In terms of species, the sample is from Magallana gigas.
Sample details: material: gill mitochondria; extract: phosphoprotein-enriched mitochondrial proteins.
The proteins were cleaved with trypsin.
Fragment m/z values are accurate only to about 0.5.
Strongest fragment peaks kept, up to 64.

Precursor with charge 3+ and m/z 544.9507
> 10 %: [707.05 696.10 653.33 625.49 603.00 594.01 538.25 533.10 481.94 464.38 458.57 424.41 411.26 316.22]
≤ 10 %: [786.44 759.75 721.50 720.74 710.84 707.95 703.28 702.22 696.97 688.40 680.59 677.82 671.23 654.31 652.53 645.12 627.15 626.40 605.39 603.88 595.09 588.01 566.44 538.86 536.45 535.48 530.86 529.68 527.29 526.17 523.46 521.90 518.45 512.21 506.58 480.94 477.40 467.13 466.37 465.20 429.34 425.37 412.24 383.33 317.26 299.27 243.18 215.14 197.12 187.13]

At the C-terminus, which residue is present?
Lysine, symbol K.

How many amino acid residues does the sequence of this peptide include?
It contains 14 residues.

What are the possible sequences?
ELWEIDPALHQPGK
Match probability: 99%

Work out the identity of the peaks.
481.94 is y9^2, 464.38 is y12^3, 603.00 is y11^2 or b10^2, 424.41 is y8^2, 696.10 is y12^2, 538.25 is y10^2, 411.26 is y4-H2O or b3-H2O, 653.33 is b5-H2O, 594.01 is b10-H2O^2 or y11-H2O^2, 786.44 is b6, 654.31 is b5-H2O 13C, 243.18 is b2, 566.44 is y5, 671.23 is b5

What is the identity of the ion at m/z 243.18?
Peak at m/z 243.18, assigned b2: the first 2 residues (EL), charge 1+.

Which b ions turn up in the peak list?
b2, b5 and b6.